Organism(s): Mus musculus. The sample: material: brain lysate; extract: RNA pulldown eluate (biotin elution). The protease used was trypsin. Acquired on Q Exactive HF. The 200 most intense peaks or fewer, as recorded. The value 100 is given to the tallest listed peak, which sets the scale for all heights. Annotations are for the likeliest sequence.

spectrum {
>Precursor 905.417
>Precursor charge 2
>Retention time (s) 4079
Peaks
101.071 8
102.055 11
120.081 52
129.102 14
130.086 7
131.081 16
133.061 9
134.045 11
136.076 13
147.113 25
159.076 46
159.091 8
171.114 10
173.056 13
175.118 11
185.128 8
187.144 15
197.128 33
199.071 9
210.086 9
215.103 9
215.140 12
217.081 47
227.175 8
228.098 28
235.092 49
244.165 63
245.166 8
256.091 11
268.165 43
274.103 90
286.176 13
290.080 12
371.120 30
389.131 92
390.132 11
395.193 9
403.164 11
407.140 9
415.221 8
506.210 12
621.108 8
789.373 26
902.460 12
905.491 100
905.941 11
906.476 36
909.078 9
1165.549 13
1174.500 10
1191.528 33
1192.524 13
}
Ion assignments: y1 at 134.045, y2 at 235.092, y4 at 407.140, y5 at 506.210, b2 at 215.140, b3 at 286.176, b7 at 789.373, b8 at 902.460, b10 at 1191.528, y2-H2O at 217.081, y3-H2O at 274.103, y4-H2O at 389.131, b2-H2O at 197.128, b3-H2O at 268.165, b10-NH3 at 1174.500, a2 at 187.144, GT-CO internal at 131.081, GT internal at 159.076, DG internal at 173.056, AL internal at 185.128, VD internal at 215.103, C(+57.02)E internal at 290.080, LC(+57.02)E internal at 403.164, immonium E at 102.055, y4-H2O isotope at 390.132, b10 isotope at 1192.524
Potential peptides:
1. ITALENM(+15.99)LC(+57.02)ELVDGTD, confident, 99%
PTMs: oxidation on M7 and carbamidomethylation on C9
Calculated monoisotopic mass: 1808.8172 Da
Bonds covered: 9 of 15
Source protein: Coronin-6 (Coro6, Q920M5)
Location: 456-471
Species: Mus musculus